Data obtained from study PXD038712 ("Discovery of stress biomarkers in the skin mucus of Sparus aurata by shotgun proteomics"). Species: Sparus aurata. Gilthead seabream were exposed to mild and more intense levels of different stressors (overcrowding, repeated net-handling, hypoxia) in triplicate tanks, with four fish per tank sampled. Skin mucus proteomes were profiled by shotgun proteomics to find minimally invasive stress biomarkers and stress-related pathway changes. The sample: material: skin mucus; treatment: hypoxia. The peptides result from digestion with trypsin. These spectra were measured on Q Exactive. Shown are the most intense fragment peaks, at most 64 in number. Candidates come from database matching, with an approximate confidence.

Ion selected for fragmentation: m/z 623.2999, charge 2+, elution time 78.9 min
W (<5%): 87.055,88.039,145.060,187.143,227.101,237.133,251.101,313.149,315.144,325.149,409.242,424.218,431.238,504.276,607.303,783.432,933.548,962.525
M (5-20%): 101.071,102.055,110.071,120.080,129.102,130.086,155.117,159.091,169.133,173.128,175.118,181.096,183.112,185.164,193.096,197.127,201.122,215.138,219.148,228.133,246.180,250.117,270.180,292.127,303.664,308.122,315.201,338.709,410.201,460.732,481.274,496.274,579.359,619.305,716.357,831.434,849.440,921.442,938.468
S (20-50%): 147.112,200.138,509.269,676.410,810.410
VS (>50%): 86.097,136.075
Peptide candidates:
1. SGYQWQSYVK (very strong, 99%)
Mods: none | Elemental formula: C58H80N14O17 | Monoisotopic mass: 1244.5826 Da | Matched intensity: 38% | From protein: Sugar phosphate phosphatase (ARMT1, A0A671VN35) | Location: 323-332 | Species: Sparus aurata | Neutral mass: 1244.585 Da | Order not shown by the fragments: S1-G2, W5-Q6
Assigned peaks: 101.071 is imm(Q), 129.102 is y1-H2O, 130.086 is y1-NH3, 136.075 is imm(Y), 145.060 is b2, 147.112 is y1, 159.091 is imm(W), 246.180 is y2, 303.664 is y5-H2O++, 308.122 is b3, 409.242 is y3, 460.732 is y7-H2O++, 496.274 is y4, 607.303 is y5-NH3, 810.410 is y6, 921.442 is y7-NH3, 938.468 is y7